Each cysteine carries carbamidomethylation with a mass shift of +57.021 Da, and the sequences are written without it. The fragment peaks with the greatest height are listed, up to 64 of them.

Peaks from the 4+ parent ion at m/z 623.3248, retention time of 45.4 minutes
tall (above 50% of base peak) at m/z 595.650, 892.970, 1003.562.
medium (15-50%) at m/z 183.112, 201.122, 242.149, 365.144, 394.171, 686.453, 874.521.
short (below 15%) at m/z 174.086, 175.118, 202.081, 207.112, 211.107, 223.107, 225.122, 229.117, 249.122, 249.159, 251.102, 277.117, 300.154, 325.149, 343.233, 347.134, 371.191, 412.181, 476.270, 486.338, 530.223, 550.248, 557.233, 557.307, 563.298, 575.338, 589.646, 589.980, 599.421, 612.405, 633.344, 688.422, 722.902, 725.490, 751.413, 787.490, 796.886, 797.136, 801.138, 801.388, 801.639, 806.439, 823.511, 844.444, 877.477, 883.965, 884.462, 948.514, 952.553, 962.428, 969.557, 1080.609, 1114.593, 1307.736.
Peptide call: EVNSYIPGEGHNLQEHSIVLVR
Certainty: almost certain
Other candidates: none close
PTMs: none
Molecular formula: C109H172N32O35
Theoretical neutral mass: 2489.2663 Da
Backbone bonds with an ion: 14 of 21
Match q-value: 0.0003
Measured neutral mass: 2489.270 Da
Order taken from the database: E1-V2, N3-Y5, G8-E9, N12-L13, V19-V21
Matched peaks: 175.118: y1; 486.338: y4; 599.421: y5; 686.453: y6; 823.511: y7; 952.553: y8; 1080.609: y9; 1307.736: y11; 722.902: y12(2+); 751.413: y13(2+); 844.444: y15(2+); 563.298: y15(3+); 892.970: y16(2+); 595.650: y16(3+); 633.344: y17(3+); 229.117: b2; 883.965: y16-18(2+); 884.462: y16-17(2+); 211.107: b2-18; 325.149: b3-18; 412.181: b4-18; 201.122: a2; 174.086: int(NS-28); 202.081: int(NS); 223.107: int(SY-28); 251.102: int(SY); 347.134: int(NSY-18); 365.144: int(NSY)
Another precursor seems to contribute: LQESVIVEISK (2+), giving 242.149: b2; 371.191: b3; 476.270: y4; 575.338: y5; 688.422: y6; 787.490: y7; 874.521: y8; 1003.562: y9

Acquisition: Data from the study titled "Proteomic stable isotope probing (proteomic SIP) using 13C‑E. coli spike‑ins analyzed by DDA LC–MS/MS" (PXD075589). Conditions of this sample: organism: mouse gut microbiome with Escherichia coli spike-in; material: feces peptides spiked with E. coli peptides; treatment: 13C-labeled E. coli peptide spike-in; dose: 50 atom% 13C. Enzyme: trypsin. The fragmentation method was HCD, and the measurements were made on Orbitrap Fusion.